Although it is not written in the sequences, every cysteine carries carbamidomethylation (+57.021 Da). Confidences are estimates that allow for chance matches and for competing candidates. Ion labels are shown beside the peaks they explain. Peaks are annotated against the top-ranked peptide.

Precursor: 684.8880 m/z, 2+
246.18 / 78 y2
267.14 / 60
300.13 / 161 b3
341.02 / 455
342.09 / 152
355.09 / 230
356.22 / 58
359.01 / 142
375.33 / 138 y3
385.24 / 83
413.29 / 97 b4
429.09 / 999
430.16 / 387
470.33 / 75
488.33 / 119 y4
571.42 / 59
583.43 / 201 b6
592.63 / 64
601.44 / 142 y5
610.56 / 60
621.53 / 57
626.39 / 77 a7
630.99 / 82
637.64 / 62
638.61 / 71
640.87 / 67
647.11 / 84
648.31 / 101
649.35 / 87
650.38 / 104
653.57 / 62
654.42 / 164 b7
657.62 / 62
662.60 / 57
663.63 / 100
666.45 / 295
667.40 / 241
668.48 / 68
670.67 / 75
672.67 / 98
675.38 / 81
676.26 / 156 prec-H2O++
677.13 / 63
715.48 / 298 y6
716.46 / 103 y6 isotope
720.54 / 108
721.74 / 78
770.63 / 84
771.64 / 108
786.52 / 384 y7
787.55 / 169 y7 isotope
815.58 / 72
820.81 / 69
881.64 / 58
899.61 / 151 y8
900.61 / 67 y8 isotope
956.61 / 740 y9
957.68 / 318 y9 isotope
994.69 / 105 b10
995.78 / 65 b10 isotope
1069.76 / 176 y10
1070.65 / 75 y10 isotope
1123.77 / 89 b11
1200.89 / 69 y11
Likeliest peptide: PAMLGLANLIEAR (0.99)
Formula: C60H105N17O17S
Calculated mass: 1367.7595 Da
Matched intensity: 44%
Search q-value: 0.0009
Taxon: Mycobacterium tuberculosis
Measured neutral mass: 1367.761 Da
Order taken from the database: P1-A2, A12-R13

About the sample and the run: The analysed material came from Mycobacterium tuberculosis variant bovis BCG. Experimental condition: strain: BCG; material: membrane vesicles; extract: SDS-PAGE in-gel tryptic digest. The digestion used trypsin. Analysis was carried out on LTQ Orbitrap Velos Pro. MS2 resolution: low (0.5 m/z tolerance).